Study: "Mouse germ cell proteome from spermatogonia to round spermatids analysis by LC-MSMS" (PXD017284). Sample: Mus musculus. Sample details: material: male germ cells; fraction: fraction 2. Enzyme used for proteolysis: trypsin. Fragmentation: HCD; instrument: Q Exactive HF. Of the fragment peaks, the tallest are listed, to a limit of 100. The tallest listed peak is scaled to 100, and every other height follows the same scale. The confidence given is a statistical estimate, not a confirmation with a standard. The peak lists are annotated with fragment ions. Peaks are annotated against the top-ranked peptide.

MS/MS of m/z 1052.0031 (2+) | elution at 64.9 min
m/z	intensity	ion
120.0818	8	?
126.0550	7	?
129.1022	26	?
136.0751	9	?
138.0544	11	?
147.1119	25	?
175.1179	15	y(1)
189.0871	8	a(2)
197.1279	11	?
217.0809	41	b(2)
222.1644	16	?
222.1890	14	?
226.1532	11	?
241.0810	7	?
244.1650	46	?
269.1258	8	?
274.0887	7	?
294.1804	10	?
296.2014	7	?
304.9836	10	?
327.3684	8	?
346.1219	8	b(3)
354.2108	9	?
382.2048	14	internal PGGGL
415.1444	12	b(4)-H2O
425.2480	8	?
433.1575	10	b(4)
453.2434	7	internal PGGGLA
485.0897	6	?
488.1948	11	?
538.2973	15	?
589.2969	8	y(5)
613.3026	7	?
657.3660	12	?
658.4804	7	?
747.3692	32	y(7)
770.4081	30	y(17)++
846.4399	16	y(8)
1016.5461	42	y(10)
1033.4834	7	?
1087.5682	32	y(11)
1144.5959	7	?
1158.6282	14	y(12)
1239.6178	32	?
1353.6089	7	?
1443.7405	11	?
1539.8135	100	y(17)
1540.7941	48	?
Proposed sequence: SEESMPGGGLAAGLVSANSNVR [secure, 99%]
Mods: none
Molecular formula: C85H143N27O33S
Calculated monoisotopic mass: 2102.0062 Da
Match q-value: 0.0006
Residues the ladder does not order: S1-E2, P6-L10, G13-L14, S16-A17, N18-V21